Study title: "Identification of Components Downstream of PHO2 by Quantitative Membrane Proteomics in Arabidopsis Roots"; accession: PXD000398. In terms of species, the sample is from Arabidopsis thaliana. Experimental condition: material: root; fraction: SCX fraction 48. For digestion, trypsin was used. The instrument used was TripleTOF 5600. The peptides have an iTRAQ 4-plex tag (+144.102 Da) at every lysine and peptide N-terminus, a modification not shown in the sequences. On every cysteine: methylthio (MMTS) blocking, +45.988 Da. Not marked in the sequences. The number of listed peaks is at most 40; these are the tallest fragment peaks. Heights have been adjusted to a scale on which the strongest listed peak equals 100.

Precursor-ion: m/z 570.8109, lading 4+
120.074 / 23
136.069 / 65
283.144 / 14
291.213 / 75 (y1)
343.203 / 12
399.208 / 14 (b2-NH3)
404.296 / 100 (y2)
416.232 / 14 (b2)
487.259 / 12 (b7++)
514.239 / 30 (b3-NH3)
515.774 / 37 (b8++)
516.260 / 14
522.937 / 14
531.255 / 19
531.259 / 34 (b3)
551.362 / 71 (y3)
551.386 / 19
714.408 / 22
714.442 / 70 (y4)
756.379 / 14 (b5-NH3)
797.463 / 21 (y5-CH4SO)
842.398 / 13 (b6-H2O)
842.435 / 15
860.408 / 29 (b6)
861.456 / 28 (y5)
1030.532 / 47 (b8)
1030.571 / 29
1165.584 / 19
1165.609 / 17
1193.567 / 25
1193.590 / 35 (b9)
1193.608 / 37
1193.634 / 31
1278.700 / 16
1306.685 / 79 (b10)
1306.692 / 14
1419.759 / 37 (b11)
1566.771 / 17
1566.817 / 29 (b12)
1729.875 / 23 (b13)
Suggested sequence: RDDLESLGYILM[Oxidation]YFLK
Posterior probability: 0.50
Other possibilities: RDDIESLGYILM[Oxidation]YFLK, 0.50
Precursor neutral mass: 2279.214 Da